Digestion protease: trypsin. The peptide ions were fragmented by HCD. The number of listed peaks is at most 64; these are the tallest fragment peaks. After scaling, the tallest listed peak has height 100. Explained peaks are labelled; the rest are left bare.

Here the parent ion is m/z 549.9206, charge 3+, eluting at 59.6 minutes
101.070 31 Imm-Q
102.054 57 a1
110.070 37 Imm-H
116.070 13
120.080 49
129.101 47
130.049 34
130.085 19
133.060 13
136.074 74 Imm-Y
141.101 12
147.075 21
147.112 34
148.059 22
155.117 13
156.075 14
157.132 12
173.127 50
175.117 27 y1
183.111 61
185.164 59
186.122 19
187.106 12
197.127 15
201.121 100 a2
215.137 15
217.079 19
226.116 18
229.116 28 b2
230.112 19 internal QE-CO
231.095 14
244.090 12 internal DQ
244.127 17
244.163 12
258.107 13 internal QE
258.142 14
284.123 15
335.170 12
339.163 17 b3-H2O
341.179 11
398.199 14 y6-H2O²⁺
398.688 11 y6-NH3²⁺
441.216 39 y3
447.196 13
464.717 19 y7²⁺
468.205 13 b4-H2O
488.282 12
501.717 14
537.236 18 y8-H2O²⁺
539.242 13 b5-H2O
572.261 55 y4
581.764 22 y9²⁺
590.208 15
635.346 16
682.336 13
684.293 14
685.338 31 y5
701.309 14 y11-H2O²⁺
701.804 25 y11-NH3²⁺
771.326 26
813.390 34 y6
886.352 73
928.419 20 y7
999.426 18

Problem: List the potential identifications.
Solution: EVQEAYDQIMHER
Assignment confidence: 0.99